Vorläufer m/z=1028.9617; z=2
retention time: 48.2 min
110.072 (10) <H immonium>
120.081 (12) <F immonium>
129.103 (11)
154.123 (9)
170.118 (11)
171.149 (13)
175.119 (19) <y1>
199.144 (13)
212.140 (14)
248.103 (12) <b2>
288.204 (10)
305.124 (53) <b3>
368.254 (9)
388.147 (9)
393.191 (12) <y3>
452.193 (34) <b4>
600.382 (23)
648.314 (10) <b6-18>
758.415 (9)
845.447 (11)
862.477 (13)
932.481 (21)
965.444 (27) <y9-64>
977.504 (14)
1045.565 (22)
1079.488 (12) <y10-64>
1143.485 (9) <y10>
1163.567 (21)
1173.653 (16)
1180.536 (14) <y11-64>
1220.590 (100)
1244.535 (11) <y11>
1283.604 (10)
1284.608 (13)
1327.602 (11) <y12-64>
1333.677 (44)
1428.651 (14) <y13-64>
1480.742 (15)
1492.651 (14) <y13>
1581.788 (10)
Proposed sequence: [+43.0058]-GFGFITFTNPEHASDAM[+15.9949]R
P(correct): 40%
Other candidates: other (60%)
Observed mass: 2055.909 Da

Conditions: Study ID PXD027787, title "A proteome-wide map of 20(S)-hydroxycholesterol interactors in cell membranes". Source organism: Mus musculus. The sample: strain: NIH3T3; material: cell lysate; extract: biotinylated 20(S)-hydroxycholesterol probe pulldown. enzyme=trypsin. Fragmentation technique: HCD.